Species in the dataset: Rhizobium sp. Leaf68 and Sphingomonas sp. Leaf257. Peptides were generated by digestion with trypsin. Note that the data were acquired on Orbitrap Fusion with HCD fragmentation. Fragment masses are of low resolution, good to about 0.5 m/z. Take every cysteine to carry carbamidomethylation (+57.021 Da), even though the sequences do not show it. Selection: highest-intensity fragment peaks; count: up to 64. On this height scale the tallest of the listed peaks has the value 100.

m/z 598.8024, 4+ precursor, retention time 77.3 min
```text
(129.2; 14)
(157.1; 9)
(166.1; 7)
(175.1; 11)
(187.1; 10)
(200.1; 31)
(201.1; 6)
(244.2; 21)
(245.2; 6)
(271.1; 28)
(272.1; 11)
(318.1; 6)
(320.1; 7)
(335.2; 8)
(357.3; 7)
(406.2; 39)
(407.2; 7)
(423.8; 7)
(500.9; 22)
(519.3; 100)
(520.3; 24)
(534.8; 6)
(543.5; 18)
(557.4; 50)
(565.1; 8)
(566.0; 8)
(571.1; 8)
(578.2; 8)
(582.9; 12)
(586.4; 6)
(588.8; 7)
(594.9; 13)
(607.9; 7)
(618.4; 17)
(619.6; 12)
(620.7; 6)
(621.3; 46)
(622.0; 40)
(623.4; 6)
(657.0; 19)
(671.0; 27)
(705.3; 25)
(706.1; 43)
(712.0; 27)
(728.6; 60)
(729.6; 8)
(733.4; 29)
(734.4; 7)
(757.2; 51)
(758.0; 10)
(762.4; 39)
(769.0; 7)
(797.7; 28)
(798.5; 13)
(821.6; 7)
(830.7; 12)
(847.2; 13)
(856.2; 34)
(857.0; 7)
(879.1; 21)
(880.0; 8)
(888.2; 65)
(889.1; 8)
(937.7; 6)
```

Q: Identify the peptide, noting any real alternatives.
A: RGESFRIPGIQVDGM[Oxidation]DVLACR [99%]

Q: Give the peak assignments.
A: 519.3: y4, 888.2: b16++, 728.6: b13++, 757.2: b14++, 557.4: b10++, 621.3: b11++, 406.2: y3, 733.4: y6 or b6, 671.0: b12++, 520.3: y4 isotope, 500.9: b9++, 879.1: b16-H2O++, 618.4: y5, 129.2: a1, 830.7: y15++ or b15++, 175.1: y1, 157.1: y1-H2O, 335.2: y2, 407.2: y3 isotope, 423.8: b7++, 937.7: b17++, 318.1: y2-NH3

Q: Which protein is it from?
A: Pyruvate dehydrogenase E1 component subunit alpha (pdhA, A0A147HUL1, Sphingomonas sanguinis), residues 219 to 239; the same sequence is also encoded elsewhere (other genes: 1).

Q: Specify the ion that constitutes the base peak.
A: The peak at m/z 519.3 belongs to y4, i.e. the last 4 residues (LACR), charge 1+.

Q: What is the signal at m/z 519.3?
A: Ion y4 is the peak at m/z 519.3: the last 4 residues (LACR), charge 1+.